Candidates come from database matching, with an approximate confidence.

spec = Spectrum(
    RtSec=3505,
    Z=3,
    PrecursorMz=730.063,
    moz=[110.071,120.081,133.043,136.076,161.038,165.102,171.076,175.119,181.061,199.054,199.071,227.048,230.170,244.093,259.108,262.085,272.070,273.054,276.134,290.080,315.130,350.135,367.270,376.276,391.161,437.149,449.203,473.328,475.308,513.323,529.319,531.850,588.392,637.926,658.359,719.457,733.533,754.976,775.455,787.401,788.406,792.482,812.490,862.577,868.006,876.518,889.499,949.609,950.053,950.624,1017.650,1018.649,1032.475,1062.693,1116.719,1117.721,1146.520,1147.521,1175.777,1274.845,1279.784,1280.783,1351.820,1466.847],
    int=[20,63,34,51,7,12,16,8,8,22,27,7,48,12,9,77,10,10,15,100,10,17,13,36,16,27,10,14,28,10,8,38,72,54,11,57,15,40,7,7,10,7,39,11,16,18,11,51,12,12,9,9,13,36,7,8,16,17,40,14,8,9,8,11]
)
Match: C[Carbamidomethyl]EFQDAYVLLSEK[TMT6plex]K[TMT6plex] (99%)
Molecular formula: C93[13C]8H160N20[15N]2O29S
Backbone bonds with an ion: 12 of 13
Protein: 60 kDa heat shock protein, mitochondrial (Hspd1, P63038)
Protein's organism: Mus musculus
Neutral mass: 2187.167 Da
Order not shown by the fragments: C1-E2
Labelled peaks: 376.276 = y1; 733.533 = y2; 367.270 = y2++; 862.577 = y3; 949.609 = y4; 475.308 = y4++; 1062.693 = y5; 531.850 = y5++; 1175.777 = y6; 588.392 = y6++; 1274.845 = y7; 637.926 = y7++; 719.457 = y8++; 754.976 = y9++; 812.490 = y10++; 876.518 = y11++; 950.053 = y12++; 290.080 = b2; 437.149 = b3; 868.006 = y11-NH3++; 272.070 = b2-H2O; 133.043 = a1; 262.085 = a2; 244.093 = internal QD; 276.134 = internal FQ; 315.130 = internal QDA; 350.135 = internal DAY; 391.161 = internal FQD; 449.203 = internal DAYV; 120.081 = immonium F; 136.076 = immonium Y; 230.170 = intact tag

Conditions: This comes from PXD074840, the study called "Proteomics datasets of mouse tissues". The specimen is from Mus musculus. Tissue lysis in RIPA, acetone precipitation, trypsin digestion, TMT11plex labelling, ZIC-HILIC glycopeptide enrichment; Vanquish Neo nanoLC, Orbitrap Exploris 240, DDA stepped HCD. Experimental condition: strain: C57BL/6N; sex: male and female mixed in TMT set. The protease here was trypsin. The fragmentation method was HCD, and the measurements were made on Orbitrap Exploris 240.